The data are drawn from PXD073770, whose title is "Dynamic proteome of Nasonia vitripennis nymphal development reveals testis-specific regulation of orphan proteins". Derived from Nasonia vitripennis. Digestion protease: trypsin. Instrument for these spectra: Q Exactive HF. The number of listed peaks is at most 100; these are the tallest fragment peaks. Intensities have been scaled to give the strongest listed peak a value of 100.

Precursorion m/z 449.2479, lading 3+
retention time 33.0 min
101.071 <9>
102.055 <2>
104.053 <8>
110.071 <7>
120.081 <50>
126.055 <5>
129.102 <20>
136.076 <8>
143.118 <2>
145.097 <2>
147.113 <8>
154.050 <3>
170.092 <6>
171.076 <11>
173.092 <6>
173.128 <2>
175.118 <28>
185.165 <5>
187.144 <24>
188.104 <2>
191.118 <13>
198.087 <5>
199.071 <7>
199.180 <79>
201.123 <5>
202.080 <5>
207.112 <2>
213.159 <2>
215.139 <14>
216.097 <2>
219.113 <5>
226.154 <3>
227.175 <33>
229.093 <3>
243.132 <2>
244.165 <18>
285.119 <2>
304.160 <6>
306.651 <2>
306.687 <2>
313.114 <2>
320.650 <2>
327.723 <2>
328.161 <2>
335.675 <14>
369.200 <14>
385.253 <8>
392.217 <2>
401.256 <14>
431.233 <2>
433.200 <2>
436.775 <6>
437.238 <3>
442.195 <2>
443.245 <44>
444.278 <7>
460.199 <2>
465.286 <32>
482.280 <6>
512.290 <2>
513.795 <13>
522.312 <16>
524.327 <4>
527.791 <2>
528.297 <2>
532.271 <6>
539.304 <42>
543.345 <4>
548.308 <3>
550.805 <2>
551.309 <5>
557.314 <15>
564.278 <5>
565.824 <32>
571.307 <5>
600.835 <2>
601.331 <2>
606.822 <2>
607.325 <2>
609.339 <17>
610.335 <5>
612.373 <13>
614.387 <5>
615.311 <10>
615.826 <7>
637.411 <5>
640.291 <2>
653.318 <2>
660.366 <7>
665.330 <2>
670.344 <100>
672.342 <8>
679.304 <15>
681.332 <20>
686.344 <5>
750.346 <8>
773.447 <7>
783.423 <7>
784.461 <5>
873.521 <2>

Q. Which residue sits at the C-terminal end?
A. Arginine (R)

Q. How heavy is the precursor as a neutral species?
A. 1344.722 Da, the result of (m/z minus 1.00728) times 3.

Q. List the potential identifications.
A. QSSNGAFIRPIR
Conf.: firm, 99%

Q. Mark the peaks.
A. 175.118 [y1]; 385.253 [y3]; 327.723 [y5 2+]; 401.256 [y6 2+]; 436.775 [y7 2+]; 465.286 [y8 2+]; 522.312 [y9 2+]; 565.824 [y10 2+]; 609.339 [y11 2+]; 216.097 [b2]; 524.327 [y4-NH3]; 637.411 [y5-NH3]; 513.795 [y9-NH3 2+]; 557.314 [y10-NH3 2+]; 198.087 [b2-H2O]; 199.071 [b2-NH3]; 285.119 [b3-H2O]; 101.071 [a1]; 188.104 [a2]; 443.245 [prec-H2O 3+]; 120.081 [Imm-F]
Likely interfering peptide: KEDSPTAAVSLPK, 3+, precursor 448.25. Ions: 147.113 [y1]; 244.165 [y2]; 444.278 [y4]; 460.199 [b4]; 543.345 [y5]; 614.387 [y6]